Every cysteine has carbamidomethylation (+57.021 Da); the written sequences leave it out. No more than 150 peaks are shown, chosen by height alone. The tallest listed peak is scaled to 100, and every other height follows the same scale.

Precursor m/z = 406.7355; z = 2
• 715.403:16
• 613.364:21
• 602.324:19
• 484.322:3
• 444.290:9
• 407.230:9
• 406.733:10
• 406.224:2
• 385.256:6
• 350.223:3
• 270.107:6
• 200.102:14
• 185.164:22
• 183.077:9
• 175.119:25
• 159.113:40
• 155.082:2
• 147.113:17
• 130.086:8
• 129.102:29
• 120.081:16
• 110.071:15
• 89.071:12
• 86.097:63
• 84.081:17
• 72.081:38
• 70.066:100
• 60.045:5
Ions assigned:
* 70.07 = immonium P
* 72.08 = immonium V
* 86.10 = immonium L/I
* 175.12 = y1
* 183.08 = b2-NH3
* 200.10 = b2
* 385.26 = y3
* 406.73 = precursor(2+)
* 407.23 = precursor(2+) isotope
* 484.32 = y4
* 613.36 = y5
Candidate peptides: {"AQEVPLR": "98%"}
Mods: none | Elemental formula: C35H61N11O11 | Monoisotopic mass: 811.4552 Da | Precursor mass error: +1.5 ppm | Intensity explained: 55% | Backbone bonds with an ion: 4 of 6 | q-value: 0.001 | Measured neutral mass: 811.456 Da | Order taken from the database: A1-Q2, P5-L6

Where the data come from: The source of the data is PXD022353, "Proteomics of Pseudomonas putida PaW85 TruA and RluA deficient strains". Biological source: Pseudomonas putida KT2440. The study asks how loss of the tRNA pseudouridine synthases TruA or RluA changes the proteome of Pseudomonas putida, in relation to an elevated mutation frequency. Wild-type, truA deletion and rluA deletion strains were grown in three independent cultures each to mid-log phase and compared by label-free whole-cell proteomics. Proteolysis: trypsin. The instrument in this experiment was LTQ Orbitrap XL.